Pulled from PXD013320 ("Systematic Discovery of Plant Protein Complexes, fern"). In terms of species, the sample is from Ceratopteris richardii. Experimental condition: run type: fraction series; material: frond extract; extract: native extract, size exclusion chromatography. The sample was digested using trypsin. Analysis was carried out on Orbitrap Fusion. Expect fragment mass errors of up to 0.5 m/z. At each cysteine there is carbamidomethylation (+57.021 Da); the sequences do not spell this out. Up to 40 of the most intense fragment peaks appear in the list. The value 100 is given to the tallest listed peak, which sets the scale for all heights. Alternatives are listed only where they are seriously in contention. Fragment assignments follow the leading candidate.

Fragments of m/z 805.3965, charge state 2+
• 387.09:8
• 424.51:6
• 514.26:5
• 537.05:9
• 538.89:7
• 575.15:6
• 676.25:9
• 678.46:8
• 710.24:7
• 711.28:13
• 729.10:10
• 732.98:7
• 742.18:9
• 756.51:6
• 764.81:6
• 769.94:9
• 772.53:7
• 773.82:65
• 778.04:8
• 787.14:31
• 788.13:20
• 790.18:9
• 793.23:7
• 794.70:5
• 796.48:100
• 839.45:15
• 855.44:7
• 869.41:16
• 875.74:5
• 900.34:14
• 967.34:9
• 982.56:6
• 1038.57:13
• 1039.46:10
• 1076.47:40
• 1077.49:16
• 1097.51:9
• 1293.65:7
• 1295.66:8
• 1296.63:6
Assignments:
- y5, 575.15
- y6, 676.25
- y7, 839.45
- y8, 967.34
- y9, 1038.57
- y12, 1295.66
- y3-H2O, 387.09
- precursor-H2O++, 796.48
- y9 isotope, 1039.46
- y12 isotope, 1296.63
Shortlist:
1. QWGSIAQYTAVEEK (prob. 0.90)
Modifications: none
Molecular formula: C72H108N18O24
Explained intensity: 33%
Cleavages seen: 6 of 13
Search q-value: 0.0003
Protein match: Enoyl reductase (ER) domain-containing protein (KP509_05G034600, A0A8T2UMV8)
Measured neutral mass: 1608.778 Da